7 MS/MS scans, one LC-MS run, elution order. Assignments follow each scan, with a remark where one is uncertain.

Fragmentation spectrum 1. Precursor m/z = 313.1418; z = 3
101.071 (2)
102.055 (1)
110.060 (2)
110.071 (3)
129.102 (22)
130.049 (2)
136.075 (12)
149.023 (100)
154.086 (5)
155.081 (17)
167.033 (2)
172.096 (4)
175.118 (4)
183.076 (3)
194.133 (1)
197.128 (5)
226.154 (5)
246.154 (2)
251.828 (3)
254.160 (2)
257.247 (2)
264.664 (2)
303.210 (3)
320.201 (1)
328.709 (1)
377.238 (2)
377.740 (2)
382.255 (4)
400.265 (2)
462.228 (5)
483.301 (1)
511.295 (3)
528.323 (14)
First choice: no peptide assigned

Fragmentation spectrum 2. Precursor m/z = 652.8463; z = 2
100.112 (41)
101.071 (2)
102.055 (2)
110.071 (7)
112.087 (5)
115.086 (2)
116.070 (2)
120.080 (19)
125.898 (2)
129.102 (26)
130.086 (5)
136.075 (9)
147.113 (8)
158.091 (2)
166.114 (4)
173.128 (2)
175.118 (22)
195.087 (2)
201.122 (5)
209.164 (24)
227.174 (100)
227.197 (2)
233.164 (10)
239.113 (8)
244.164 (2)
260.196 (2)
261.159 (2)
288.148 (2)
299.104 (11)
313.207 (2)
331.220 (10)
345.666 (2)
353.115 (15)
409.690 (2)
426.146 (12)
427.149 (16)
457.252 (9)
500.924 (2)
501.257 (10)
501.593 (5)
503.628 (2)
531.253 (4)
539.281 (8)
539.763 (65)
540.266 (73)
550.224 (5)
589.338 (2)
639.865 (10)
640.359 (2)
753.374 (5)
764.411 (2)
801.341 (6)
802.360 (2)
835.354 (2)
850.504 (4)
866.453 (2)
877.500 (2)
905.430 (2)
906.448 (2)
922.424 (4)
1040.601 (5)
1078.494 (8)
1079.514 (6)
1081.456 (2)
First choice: no reliable match

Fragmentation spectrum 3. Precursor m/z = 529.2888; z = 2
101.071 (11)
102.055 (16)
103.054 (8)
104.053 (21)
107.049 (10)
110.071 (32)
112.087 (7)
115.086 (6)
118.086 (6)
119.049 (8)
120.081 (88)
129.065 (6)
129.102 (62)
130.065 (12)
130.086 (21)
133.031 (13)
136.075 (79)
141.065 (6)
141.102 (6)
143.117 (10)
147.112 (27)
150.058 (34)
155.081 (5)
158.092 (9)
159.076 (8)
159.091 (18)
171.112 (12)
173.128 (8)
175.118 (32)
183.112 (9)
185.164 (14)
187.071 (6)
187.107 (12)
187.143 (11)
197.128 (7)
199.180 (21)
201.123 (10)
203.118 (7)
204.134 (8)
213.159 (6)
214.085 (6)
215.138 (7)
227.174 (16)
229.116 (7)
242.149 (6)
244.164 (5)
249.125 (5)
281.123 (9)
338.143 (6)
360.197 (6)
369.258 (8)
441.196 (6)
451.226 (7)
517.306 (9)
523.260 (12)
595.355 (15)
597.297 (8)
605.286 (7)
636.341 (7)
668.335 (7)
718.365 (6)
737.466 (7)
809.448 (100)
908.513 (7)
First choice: KPSQLSGGQR
Probability correct: 0.30
What each peak is:
y1+ +R 175.118
y3+ +GQ 360.197
y1-NH3+ 158.092
imm. Q 101.071
imm. R-NH3 112.087

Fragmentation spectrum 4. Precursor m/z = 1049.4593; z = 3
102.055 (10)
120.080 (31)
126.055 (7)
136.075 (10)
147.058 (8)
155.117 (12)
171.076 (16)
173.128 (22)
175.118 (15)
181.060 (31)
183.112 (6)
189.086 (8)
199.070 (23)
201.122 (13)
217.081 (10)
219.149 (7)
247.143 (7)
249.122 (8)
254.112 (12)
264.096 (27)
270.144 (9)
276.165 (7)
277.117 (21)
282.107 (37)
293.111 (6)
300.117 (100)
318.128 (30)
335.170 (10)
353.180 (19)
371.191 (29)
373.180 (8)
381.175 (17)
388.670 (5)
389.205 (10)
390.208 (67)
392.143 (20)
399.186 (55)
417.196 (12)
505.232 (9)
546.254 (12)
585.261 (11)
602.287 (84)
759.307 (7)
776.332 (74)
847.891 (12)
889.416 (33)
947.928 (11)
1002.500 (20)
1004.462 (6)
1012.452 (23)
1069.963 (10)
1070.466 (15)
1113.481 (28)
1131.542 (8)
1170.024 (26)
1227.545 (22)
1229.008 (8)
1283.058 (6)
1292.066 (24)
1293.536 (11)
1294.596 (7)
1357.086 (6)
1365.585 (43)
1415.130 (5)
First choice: no reliable match

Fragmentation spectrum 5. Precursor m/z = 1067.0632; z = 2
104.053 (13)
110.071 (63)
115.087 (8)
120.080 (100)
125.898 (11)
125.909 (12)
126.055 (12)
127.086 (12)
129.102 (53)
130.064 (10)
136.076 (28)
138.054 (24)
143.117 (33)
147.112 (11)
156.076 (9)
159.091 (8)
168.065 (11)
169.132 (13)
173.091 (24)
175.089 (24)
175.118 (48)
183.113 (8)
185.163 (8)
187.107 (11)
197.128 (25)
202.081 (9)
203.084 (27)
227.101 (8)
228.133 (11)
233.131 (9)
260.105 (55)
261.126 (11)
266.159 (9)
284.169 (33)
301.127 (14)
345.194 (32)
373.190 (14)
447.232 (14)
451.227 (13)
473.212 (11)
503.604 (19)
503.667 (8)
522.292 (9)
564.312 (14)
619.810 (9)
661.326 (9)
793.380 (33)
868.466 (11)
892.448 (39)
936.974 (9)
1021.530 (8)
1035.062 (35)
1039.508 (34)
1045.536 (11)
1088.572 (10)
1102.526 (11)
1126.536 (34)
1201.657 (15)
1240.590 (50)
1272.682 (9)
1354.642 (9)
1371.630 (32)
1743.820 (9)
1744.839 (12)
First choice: M(ox)LTELEKALNSIIDVYHK
Probability correct: 0.90
Order not fixed by the main ion series: M1-L2, T3-K7, N10-I13, D14-V15
What each peak is:
y1+ +K 147.112
y2+ +H 284.169
y3+ +Y 447.232
y5+ +DV 661.326
y9+ 1088.572
y10+ +L 1201.657
y11+ +A 1272.682
b2+ +M(ox)L 261.126
y1-H2O+ 129.102
y2-H2O+ 266.159
b2-CH4SO+ 197.128
b8-CH4SO+ 868.466
a2+ 233.131
parent-CH4SO++ 1035.062
imm. M 104.053
imm. H 110.071
imm. Y 136.076

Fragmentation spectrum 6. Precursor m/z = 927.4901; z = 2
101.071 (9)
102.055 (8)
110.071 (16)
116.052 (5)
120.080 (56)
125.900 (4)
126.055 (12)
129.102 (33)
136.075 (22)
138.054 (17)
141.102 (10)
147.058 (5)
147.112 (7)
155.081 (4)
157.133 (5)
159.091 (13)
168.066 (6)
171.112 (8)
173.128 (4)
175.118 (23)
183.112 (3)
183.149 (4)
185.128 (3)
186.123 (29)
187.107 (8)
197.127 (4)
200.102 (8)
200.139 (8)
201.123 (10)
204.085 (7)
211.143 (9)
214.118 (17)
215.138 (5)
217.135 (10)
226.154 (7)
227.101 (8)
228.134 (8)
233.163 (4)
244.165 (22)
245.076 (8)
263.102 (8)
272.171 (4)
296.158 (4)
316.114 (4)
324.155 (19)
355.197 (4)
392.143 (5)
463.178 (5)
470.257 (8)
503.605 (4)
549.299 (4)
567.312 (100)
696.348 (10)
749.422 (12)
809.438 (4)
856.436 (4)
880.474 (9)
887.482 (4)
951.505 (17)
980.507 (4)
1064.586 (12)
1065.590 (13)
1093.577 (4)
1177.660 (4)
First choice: no confident match

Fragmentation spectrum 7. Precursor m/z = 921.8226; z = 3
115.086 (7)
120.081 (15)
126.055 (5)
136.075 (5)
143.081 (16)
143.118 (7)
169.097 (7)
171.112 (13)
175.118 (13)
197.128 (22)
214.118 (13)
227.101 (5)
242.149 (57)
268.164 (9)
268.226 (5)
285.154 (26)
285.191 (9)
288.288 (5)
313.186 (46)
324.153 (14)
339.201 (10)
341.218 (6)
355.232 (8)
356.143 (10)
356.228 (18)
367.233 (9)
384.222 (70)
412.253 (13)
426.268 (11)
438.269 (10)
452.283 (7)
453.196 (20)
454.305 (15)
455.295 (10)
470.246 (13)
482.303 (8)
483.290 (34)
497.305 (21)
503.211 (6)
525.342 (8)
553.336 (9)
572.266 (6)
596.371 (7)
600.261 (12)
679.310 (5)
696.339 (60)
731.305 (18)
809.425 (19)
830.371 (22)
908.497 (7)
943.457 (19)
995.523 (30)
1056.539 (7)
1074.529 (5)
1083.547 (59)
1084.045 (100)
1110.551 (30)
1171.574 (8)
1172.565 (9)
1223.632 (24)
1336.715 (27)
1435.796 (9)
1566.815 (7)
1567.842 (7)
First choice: no confident match

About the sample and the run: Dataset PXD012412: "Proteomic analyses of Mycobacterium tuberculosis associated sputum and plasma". Species in the dataset: Mycobacterium tuberculosis and Homo sapiens. Proteomic survey of sputum and blood plasma from people with active tuberculosis, latent tuberculosis and healthy individuals, aiming to find biomarkers that distinguish infection outcomes. Proteins digested by filter-aided sample preparation (FASP) with trypsin; shotgun LC-MS/MS on an Ultimate 3000 nano-LC coupled to a Q Exactive mass spectrometer, data-dependent acquisition. Sample conditions: extract: FASP tryptic digest. Enzymatic digestion was performed using trypsin. Acquisition details: instrument Q Exactive, fragmentation HCD.